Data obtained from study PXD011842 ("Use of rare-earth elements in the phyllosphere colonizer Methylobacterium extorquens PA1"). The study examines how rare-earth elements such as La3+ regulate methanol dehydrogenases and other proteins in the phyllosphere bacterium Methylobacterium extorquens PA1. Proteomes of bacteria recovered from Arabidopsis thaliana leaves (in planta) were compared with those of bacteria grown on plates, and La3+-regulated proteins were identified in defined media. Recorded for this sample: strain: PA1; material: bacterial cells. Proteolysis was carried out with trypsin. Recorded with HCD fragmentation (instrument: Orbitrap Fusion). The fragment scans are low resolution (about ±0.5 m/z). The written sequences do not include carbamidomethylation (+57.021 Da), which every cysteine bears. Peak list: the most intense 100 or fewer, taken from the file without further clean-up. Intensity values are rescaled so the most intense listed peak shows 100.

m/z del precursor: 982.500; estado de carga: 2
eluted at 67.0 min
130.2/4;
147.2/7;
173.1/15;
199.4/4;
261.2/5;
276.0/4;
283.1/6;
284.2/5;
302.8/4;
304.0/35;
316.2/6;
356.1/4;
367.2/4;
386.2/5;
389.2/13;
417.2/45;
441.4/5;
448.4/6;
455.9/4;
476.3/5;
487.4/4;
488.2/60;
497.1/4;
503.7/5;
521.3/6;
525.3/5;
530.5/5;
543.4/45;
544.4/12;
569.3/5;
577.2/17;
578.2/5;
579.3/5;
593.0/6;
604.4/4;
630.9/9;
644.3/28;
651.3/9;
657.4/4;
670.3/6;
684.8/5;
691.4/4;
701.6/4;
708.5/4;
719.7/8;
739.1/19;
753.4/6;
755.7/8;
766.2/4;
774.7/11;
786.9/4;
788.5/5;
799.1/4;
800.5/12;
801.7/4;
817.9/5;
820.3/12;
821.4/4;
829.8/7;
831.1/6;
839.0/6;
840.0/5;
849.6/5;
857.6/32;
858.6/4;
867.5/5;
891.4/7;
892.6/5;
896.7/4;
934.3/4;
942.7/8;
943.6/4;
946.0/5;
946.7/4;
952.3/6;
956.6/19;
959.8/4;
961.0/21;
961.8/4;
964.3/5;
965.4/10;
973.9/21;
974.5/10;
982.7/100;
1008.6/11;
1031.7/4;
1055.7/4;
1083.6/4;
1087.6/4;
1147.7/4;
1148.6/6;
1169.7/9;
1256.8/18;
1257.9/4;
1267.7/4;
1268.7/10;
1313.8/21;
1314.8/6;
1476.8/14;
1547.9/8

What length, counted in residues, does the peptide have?
Peptide length = 20 residues.

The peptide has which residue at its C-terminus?
Residue: lysine (K).

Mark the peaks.
y1 +K 147.2, y3 +GG 261.2, y6 +PGK 543.4, y7 +T 644.3, y9 +GV 800.5, y10 +G 857.6, y11 +V 956.6, y12 +V 1055.7, y13 +N 1169.7, y14 +S 1256.8, y15 +G 1313.8, y15++ 657.4, y16 +Y 1476.8, y16++ 739.1, y17 +A 1547.9, y17++ 774.7, y18++ +I 831.1, y19++ +M 896.7, b1 +[Carbamyl]-E 173.1, b2 +M 304.0, b3 +I 417.2, b4 +A 488.2, b5 +Y 651.3, b9 1008.6, y1-NH3 130.2, y6-H2O 525.3, b8-H2O 891.4, b11-NH3 1147.7, y4 or a3 389.2, precursor-H2O++ 973.9, y6 13C 544.4, y9 13C 801.7, y10 13C 858.6, y14 13C 1257.9, y15 13C 1314.8

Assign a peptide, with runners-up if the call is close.
[Carbamyl]-EMIAYGSNVVGGVTPGKGGK, 0.90

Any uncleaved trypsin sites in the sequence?
1 skipped, after K17.

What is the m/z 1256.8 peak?
The ion observed at m/z 1256.8 is y14. It represents the last 14 residues (SNVVGGVTPGKGGK), charge 1+.

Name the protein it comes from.
Succinate--CoA ligase [ADP-forming] subunit alpha (mtkB, A0A1S1P988), residues 27 to 46.

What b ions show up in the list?
b1, b2, b3, b4, b5 and b9.